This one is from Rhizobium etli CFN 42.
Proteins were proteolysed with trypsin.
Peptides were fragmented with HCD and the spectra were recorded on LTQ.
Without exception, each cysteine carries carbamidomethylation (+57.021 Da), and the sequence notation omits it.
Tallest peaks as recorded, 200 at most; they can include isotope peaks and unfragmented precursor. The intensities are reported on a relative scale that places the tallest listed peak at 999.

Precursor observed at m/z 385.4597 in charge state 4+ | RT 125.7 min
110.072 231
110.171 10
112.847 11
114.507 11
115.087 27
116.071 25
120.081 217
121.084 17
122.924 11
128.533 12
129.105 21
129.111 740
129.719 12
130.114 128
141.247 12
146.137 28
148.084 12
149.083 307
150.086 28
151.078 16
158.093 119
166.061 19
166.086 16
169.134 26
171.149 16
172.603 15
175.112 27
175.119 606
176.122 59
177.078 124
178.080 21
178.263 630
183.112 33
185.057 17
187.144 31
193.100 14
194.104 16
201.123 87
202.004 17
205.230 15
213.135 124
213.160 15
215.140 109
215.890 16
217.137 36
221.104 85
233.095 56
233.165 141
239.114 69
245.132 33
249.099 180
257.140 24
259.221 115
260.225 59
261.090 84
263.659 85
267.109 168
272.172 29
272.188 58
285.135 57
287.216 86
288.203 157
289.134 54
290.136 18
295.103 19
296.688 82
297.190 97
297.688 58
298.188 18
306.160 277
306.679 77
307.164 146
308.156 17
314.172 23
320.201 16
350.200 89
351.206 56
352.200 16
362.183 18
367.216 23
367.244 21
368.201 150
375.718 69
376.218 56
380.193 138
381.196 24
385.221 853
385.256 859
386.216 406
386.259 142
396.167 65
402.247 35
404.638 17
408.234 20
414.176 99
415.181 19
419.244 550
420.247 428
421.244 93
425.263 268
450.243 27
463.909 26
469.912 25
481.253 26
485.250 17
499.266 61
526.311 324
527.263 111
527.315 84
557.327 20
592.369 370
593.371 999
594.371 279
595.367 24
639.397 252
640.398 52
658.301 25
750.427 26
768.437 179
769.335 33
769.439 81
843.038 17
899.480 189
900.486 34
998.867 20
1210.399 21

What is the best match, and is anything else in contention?
LEHFIMELTHLR
P(correct): 0.99
Next best: n/a

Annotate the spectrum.
y1 +R 175.119
y2 +L 288.203
y3 +H 425.263
y3++ 213.135
y4 +T 526.311
y4++ 263.659
y5 +L 639.397
y5++ 320.201
y6 +E 768.437
y7 +M 899.480
y7++ 450.243
b3 +LEH 380.193
b4 +F 527.263
y1-NH3 158.093
y3-NH3 408.234
y6-H2O 750.427
y6-H2O++ 375.718
b3-H2O 362.183
a2 215.140
a3 352.200
a4 499.266
int. EHF-H2O 396.167
int. EHF 414.176
immonium H 110.072
immonium F 120.081
immonium F 13C 121.084
y1 13C 176.122
y6-H2O++ 13C 376.218
b3 13C 381.196
int. EHF 13C 415.181
y4 13C 527.315
y5 13C 640.398
y6 13C 769.439
y7 13C 900.486

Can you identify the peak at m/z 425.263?
You are looking at y3 at m/z 425.263, which corresponds to the last 3 residues (HLR), charge 1+.

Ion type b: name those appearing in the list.
b3 and b4.

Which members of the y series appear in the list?
y1, y2, y3, y4, y5, y6 and y7.